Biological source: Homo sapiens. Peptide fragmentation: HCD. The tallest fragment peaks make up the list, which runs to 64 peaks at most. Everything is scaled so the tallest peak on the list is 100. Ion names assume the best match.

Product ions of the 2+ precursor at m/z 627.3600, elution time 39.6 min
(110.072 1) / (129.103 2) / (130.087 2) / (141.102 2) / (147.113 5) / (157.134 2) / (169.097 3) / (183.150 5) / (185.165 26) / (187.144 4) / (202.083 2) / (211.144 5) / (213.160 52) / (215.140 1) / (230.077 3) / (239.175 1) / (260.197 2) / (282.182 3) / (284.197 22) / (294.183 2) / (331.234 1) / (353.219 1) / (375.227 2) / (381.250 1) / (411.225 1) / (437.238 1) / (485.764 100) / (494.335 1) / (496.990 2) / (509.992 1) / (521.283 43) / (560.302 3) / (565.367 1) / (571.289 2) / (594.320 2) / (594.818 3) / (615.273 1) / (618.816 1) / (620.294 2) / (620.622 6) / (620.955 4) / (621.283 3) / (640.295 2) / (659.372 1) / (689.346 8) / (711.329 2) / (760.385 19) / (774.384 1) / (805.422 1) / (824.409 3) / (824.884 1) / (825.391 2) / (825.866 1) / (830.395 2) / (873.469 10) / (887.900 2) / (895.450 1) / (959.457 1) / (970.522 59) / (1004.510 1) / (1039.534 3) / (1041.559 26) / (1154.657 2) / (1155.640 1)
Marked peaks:
129.10  y1-H2O+
130.09  y1-NH3+
141.10  internal AP-CO
147.11  y1+
169.10  internal AP
183.15  internal PL-CO
185.17  a2+
202.08  internal ND-CO
211.14  internal PL
213.16  b2+
230.08  internal ND
260.20  y2+
282.18  internal LAP
284.20  b3+
331.23  y3+
353.22  internal APLA
381.25  b4+
411.23  internal PLAE
437.24  y8++
485.76  y9++
494.34  b5+
521.28  y10++
560.30  y5+
565.37  b6+
640.30  internal PLAEND
689.35  y6+
760.39  y7+
873.47  y8+
970.52  y9+
1041.56  y10+
Suggested sequence: VLAPLAENDAIK
P(correct): 99%
Other contenders: none
Theoretical neutral mass: 1252.7027 Da | Share of listed intensity explained: 86% | Observed mass: 1252.705 Da | Order not fixed by the main ion series: V1-L2, N8-D9